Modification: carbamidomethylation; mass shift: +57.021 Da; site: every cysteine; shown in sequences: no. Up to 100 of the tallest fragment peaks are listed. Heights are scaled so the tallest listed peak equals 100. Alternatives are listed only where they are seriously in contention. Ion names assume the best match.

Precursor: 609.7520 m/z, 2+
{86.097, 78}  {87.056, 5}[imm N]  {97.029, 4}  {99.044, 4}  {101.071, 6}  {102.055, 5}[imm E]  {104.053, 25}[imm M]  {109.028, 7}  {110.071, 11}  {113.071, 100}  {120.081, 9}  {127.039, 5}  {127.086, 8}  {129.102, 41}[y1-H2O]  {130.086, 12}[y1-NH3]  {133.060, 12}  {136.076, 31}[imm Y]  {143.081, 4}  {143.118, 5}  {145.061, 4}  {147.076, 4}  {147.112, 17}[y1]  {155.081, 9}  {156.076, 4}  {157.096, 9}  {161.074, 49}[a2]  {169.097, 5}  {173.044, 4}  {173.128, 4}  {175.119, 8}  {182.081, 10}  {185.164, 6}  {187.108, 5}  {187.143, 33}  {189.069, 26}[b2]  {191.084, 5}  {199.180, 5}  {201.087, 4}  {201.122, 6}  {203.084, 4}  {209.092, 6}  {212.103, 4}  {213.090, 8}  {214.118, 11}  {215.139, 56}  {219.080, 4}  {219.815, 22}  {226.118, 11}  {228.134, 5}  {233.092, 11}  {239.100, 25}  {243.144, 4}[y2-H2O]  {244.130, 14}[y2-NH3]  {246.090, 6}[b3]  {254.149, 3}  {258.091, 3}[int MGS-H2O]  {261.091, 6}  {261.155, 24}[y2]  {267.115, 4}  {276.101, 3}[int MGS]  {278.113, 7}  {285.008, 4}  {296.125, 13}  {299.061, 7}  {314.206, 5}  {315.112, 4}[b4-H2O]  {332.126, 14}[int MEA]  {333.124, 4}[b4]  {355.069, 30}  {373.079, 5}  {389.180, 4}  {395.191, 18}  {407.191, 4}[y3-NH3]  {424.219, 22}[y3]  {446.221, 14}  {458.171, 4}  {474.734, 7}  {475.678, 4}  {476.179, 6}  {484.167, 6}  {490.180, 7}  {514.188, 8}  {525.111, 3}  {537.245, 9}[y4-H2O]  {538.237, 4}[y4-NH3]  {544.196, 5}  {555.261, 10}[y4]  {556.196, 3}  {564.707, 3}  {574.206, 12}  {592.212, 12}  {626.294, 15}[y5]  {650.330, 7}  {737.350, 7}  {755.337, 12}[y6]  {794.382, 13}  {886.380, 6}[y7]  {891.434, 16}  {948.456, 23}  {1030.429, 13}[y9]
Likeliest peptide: GMGSMEAMYNK [0.99]
PTMs: none | Calculated mass: 1217.4879 Da | Precursor mass error: +1.3 ppm | Intensity explained: 32% | Bonds covered: 9 of 10 | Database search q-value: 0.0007 | From protein: Inosine-5'-monophosphate dehydrogenase (PF3D7_0920800, Q8I2U5) | Residues: 396-406 | Species: Plasmodium falciparum | Observed mass: 1217.489 Da

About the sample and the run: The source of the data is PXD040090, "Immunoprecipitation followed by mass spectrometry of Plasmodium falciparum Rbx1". The material is from Plasmodium falciparum 3D7. Recorded for this sample: treatment: Myc-Trap immunoprecipitation; extract: anti-Myc immunoprecipitate eluate. Proteins were proteolysed with trypsin. These are HCD spectra acquired on Q Exactive HF.